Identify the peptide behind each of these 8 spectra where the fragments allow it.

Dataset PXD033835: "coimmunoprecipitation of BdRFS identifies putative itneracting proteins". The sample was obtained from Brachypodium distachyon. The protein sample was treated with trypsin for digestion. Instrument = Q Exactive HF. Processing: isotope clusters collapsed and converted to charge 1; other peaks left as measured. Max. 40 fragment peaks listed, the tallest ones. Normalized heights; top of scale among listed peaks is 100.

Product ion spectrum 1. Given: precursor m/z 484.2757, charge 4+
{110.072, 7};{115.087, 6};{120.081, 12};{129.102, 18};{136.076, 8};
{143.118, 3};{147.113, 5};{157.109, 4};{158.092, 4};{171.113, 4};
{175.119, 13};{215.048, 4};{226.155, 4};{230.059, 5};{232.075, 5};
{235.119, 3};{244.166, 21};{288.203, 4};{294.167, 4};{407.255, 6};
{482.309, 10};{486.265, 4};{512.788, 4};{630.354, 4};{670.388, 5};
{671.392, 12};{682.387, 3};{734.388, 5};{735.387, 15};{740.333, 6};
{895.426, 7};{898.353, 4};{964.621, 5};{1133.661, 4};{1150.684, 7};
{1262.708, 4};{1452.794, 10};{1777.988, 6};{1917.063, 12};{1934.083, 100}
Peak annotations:
175.119  y1 +R
482.309  y4 +PLP
964.621  y8
1150.684  y10 +AD
1777.988  y15
294.167  b2 +RH
407.255  b3 +I
1452.794  b12
157.109  y1-H2O
158.092  y1-NH3
1133.661  y10-NH3
1262.708  y11-NH3
682.387  y12-NH3 2+
1934.083  precursor
110.072  imm. H
120.081  imm. F
First choice: RHIFTEADRLGRPLPR (90%)

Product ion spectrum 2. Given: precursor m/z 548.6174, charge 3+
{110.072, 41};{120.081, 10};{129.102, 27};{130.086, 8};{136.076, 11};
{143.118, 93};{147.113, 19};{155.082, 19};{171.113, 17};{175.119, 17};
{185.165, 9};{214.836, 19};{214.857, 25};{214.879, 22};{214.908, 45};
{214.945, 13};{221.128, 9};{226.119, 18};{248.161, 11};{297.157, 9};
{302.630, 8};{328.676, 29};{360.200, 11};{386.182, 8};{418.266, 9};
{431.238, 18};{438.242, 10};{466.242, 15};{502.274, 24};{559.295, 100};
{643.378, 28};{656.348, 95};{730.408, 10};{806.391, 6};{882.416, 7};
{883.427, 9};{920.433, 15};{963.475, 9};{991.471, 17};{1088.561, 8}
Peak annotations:
147.113  y1 +K
248.161  y2 +T
418.266  y4 +AV
643.378  y6 +PQ
730.408  y7 +S
1088.561  y10 +TEQ
171.113  b2 +GI
129.102  y1-H2O
130.086  y1-NH3
143.118  a2
297.157  internal PQA
386.182  internal TFH
110.072  imm. H
120.081  imm. F
First choice: GITFHTEQSPQAVTK (99%)

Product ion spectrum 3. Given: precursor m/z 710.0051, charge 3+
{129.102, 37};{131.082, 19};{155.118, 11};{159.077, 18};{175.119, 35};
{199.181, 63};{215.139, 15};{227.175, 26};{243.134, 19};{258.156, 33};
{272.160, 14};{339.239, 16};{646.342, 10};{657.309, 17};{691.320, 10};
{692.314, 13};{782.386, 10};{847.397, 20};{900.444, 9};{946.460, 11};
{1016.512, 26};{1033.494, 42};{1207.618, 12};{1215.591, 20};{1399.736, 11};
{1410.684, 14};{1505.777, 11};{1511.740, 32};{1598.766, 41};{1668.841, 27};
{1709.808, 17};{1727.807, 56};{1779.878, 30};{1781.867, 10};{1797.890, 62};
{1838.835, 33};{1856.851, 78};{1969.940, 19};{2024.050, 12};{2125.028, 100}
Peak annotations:
175.119  y1 +R
1410.684  y11
1511.740  y12 +T
1598.766  y13 +S
1727.807  y14 +E
1856.851  y15 +E
1969.940  y16 +I
159.077  b2 +SA
272.160  b3 +I
1709.808  y14-H2O
1838.835  y15-H2O
131.082  a2
First choice: SAIEESTSDYDKEKIQER (65%); SAIEESTSDYDKEKLQER (25%)
Leucine and isoleucine cannot be told apart here.

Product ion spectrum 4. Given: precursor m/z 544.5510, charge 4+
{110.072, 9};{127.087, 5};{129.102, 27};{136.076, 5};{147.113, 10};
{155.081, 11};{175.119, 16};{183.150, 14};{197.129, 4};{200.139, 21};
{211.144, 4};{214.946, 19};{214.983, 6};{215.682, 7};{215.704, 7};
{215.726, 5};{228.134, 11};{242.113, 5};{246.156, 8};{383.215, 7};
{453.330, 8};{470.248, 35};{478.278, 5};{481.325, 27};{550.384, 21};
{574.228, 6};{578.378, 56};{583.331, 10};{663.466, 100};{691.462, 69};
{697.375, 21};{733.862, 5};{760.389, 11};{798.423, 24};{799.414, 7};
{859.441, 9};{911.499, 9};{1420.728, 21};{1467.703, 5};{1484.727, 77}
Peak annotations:
175.119  y1 +R
246.156  y2 +A
383.215  y3 +H
470.248  y4 +S
583.331  y5 +I
697.375  y6 +N
798.423  y7 +T
911.499  y8 +L
1484.727  y14
799.414  y15 2+ +I
481.325  b4
578.378  b5 +P
691.462  b6 +I
1420.728  y14-CH4SO
1467.703  y14-NH3
733.862  y14-H2O 2+
453.330  a4
550.384  a5
663.466  a6
127.087  internal PG-CO
155.081  internal PG
183.150  internal PI-CO
197.129  internal PV
200.139  internal NI-CO
211.144  internal PI
228.134  internal NI
242.113  internal PGS
574.228  internal PGSGM[+15.9949]Q
110.072  imm. H
First choice: KRPVPIPGSGM[+15.9949]QLTNISHAR (98%)

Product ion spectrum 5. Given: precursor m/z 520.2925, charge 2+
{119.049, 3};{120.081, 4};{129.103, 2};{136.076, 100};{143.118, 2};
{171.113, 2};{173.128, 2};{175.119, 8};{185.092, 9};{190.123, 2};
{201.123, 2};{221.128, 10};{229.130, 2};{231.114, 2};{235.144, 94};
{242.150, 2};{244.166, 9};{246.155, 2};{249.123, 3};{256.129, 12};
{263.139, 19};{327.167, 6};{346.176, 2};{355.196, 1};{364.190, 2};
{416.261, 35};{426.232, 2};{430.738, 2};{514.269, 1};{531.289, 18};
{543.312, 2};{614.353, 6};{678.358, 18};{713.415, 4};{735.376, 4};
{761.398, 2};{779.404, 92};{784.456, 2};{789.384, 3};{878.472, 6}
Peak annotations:
244.166  y2 +PK
543.312  y5 +VAE
614.353  y6 +A
713.415  y7 +V
784.456  y8 +A
185.092  b2 +[+42.0106]-AA
256.129  b3 +A
327.167  b4 +A
426.232  b5 +V
129.103  y1-H2O
355.196  y3-H2O
First choice: [+42.0106]-AAAAVAVAEPK (90%)

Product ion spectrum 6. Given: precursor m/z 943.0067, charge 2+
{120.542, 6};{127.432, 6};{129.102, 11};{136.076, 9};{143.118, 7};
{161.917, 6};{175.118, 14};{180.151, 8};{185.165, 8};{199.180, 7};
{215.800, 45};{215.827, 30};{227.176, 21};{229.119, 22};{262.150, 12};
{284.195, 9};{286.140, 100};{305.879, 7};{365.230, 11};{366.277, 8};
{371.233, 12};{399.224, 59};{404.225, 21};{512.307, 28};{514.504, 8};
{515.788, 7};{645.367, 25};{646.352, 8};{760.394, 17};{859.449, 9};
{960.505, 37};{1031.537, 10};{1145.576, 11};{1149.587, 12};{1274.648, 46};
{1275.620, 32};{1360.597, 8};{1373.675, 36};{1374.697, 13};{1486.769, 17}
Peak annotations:
175.118  y1 +R
404.225  y4 +GTA
645.367  y6 +QL
760.394  y7 +D
859.449  y8 +V
960.505  y9 +T
1031.537  y10 +A
1145.576  y11 +N
1274.648  y12 +E
1373.675  y13 +V
1486.769  y14 +L
229.119  b2 +DL
286.140  b3 +G
399.224  b4 +L
512.307  b5 +L
199.180  internal LL-CO
227.176  internal LL
284.195  internal LGL
First choice: DLGLLVENATVDQLGTAR (99%)

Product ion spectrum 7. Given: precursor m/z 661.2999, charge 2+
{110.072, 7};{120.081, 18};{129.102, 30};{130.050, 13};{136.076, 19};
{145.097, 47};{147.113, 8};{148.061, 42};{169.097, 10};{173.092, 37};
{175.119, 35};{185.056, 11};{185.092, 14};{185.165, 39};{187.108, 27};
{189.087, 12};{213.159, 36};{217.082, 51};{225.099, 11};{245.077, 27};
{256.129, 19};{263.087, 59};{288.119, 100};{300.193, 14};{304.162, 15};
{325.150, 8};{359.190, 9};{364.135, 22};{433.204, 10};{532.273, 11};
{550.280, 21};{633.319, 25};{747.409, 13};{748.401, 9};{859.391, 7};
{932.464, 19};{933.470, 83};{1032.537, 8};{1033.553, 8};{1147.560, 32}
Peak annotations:
148.061  y1 +E
263.087  y2 +D
364.135  y3 +T
213.159  b2 +LV
300.193  b3 +S
859.391  b9
130.050  y1-H2O
245.077  y2-H2O
185.165  a2
256.129  internal SPA
First choice: LVSPASSGC[+57.0215]VTDE (99%)

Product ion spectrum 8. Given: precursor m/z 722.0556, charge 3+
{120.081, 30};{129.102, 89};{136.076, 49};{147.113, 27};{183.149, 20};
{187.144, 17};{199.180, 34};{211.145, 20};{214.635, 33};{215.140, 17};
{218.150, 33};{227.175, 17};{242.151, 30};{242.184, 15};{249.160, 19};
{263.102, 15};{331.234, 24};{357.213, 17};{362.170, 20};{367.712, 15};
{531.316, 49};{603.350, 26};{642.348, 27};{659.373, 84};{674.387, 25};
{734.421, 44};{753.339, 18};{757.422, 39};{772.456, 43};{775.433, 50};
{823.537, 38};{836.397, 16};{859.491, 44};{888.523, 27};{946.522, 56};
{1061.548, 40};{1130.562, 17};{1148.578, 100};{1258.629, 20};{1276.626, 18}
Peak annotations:
147.113  y1 +K
218.150  y2 +A
331.234  y3 +I
531.316  y5 +AE
659.373  y6 +Q
772.456  y7 +I
859.491  y8 +S
946.522  y9 +S
1061.548  y10 +D
1148.578  y11 +S
1276.626  y12 +Q
242.184  b2 +LK
357.213  b3 +D
603.350  b5 +FV
674.387  b6 +A
775.433  b7 +T
888.523  b8 +L
129.102  y1-H2O
642.348  y6-NH3
1130.562  y11-H2O
1258.629  y12-H2O
757.422  b7-H2O
187.144  internal TL-CO
215.140  internal TL
242.151  internal LQ
263.102  internal DF
362.170  internal DFV
120.081  imm. F
First choice: LKDFVATLQSDSSIQAEIAK (99%)